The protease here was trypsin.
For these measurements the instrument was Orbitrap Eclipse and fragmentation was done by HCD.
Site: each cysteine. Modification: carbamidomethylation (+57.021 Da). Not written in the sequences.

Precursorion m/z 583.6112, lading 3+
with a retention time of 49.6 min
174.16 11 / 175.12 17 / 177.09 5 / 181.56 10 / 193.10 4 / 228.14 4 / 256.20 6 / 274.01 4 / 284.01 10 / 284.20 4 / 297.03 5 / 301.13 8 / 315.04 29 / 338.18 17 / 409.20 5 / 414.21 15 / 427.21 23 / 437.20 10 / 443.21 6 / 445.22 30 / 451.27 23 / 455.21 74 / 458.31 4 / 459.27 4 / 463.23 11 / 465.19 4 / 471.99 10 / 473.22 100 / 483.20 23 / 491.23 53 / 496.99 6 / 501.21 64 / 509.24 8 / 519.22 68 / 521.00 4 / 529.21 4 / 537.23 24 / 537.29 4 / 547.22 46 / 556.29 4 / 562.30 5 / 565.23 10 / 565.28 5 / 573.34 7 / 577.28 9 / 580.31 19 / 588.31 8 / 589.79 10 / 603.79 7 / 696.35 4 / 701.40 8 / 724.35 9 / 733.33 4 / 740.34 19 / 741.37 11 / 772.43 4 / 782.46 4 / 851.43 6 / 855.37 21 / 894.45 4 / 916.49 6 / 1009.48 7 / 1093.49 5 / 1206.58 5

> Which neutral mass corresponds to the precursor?
A neutral mass of 1747.812 Da follows from (m/z − 1.00728) × 3.

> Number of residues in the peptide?
Residue count: 12.

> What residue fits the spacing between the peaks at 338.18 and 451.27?
Gap: 113.09 | Match: leucine or isoleucine (L/I) | Residue mass: 113.08

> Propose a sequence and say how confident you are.
1. LYHYFK[Acetyl]DCEIYR	99%

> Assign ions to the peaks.
175.12 -> y1 | 338.18 -> y2 | 414.21 -> b3 | 451.27 -> y3 | 562.30 -> y4-H2O | 577.28 -> b4 | 580.31 -> y4 | 696.35 -> a5 | 724.35 -> b5 | 740.34 -> y5 | 855.37 -> y6 | 894.45 -> b6 | 1009.48 -> b7

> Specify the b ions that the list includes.
b3, b4, b5, b6 and b7.